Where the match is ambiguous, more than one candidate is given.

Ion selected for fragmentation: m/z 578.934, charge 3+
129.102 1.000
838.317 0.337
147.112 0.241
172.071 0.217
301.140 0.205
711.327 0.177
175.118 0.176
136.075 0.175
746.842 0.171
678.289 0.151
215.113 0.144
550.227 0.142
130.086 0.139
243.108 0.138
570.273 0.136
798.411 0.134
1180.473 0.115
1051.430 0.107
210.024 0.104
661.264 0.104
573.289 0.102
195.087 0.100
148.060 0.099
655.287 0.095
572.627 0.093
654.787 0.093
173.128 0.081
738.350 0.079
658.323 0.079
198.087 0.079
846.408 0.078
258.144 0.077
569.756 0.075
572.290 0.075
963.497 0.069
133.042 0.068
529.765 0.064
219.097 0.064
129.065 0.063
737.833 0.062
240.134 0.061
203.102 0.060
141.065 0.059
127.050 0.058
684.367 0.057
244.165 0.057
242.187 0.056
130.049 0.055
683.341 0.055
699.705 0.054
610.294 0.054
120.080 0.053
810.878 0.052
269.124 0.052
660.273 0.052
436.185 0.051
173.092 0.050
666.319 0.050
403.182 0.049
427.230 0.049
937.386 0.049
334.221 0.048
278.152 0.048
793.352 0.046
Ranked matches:
1. GGGAALKENVC(+57.02)QNC(+57.02)EK 0.99
Elemental formula: C68H115N23O26S2
Monoisotopic mass: 1733.7825 Da
Explained intensity: 57%
From protein: Histone-lysine N-methyltransferase, H3 lysine-36 specific (Nsd1, O88491)
Residues: 1434-1449
Precursor neutral mass: 1733.780 Da
Order not fixed by the main ion series: C14-E15
Peak assignments:
129.102 1.000 <y1-H2O+>
838.317 0.337 <y6+>
147.112 0.241 <y1+>
172.071 0.217 <b3+>
301.140 0.205 <unassigned>
711.327 0.177 <y11++>
175.118 0.176 <unassigned>
136.075 0.175 <unassigned>
746.842 0.171 <y12++>
678.289 0.151 <y5+>
215.113 0.144 <a4+>
550.227 0.142 <y4+>
130.086 0.139 <y1-NH3+>
243.108 0.138 <b4+>
570.273 0.136 <unassigned>
798.411 0.134 <b9+>
1180.473 0.115 <y9+>
1051.430 0.107 <y8+>
210.024 0.104 <unassigned>
661.264 0.104 <y5-NH3+>
573.289 0.102 <unassigned>
195.087 0.100 <unassigned>
148.060 0.099 <unassigned>
655.287 0.095 <y10++ M+1>
572.627 0.093 <unassigned>
654.787 0.093 <y10++>
173.128 0.081 <unassigned>
738.350 0.079 <unassigned>
658.323 0.079 <unassigned>
198.087 0.079 <unassigned>
846.408 0.078 <unassigned>
258.144 0.077 <y2-H2O+>
569.756 0.075 <unassigned>
572.290 0.075 <unassigned>
963.497 0.069 <unassigned>
133.042 0.068 <imm. C(cam)>
529.765 0.064 <unassigned>
219.097 0.064 <unassigned>
129.065 0.063 <unassigned>
737.833 0.062 <unassigned>
240.134 0.061 <unassigned>
203.102 0.060 <unassigned>
141.065 0.059 <unassigned>
127.050 0.058 <unassigned>
684.367 0.057 <b8+>
244.165 0.057 <unassigned>
242.187 0.056 <unassigned>
130.049 0.055 <unassigned>
683.341 0.055 <unassigned>
699.705 0.054 <unassigned>
610.294 0.054 <unassigned>
120.080 0.053 <unassigned>
810.878 0.052 <y14++>
269.124 0.052 <unassigned>
660.273 0.052 <y5-H2O+>
436.185 0.051 <y3+>
173.092 0.050 <unassigned>
666.319 0.050 <unassigned>
403.182 0.049 <unassigned>
427.230 0.049 <b6+>
937.386 0.049 <y7+>
334.221 0.048 <unassigned>
278.152 0.048 <unassigned>
793.352 0.046 <unassigned>

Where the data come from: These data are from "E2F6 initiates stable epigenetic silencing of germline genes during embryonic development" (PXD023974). Taxon: Mus musculus. Sample conditions: strain: E14TG2a embryonic stem cells; material: nuclear extract; genotype: control (no tagged E2F6); treatment: anti-HA immunoprecipitation. The data come from Q Exactive Plus.